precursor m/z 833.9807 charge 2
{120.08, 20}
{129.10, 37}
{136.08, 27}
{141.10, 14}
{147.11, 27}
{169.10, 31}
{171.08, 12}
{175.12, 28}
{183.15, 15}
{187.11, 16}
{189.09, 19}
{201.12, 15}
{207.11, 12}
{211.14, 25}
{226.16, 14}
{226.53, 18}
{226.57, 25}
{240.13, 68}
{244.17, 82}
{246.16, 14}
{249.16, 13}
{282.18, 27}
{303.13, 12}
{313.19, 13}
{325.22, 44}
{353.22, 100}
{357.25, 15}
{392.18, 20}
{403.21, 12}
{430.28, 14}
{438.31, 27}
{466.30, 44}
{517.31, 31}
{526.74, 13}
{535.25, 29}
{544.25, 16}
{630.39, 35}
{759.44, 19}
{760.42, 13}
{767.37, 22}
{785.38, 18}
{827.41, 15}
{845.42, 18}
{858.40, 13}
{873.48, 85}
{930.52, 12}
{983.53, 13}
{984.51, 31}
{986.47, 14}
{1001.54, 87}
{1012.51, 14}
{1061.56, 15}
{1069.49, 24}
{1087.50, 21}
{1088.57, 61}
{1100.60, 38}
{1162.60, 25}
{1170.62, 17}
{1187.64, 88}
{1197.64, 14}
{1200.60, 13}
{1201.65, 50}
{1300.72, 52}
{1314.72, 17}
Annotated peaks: 147.11: y1, 244.17: y2, 357.25: y3, 930.52: y8, 1088.57: y10, 1201.65: y11, 211.14: b2, 282.18: b3, 353.22: b4, 466.30: b5, 1197.64: b12, 129.10: y1-18, 226.16: y2-18, 183.15: a2, 325.22: a4, 438.31: a5, 240.13: int. PAA
Candidate: IPAAILGTSNC[Carbamidomethyl]VLLPK
Probability correct: 0.50
Not ruled out: IPAAILGTSNC[Carbamidomethyl]VLIPK, 0.50
These differ only by I and L, which have the same mass.
Likely also present: STNPSKDQQTIISVQNELSALAR/3 at m/z 834.10, with 175.12: y1, 189.09: b2, 246.16: y2, 303.13: b3, 430.28: y4, 517.31: y5, 630.39: y6, 759.44: y7, 858.40: b8, 873.48: y8, 1001.54: y9, 1087.50: b10, 1100.60: y10, 1187.64: y11, 1300.72: y12

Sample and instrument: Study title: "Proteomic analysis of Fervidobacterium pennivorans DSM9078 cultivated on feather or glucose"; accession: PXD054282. The sample was sourced from Fervidobacterium pennivorans DSM 9078. Conditions of this sample: strain: DSM 9078; genome: CP003260. Proteolytic enzyme: trypsin. The instrument in this experiment was Orbitrap Exploris 480.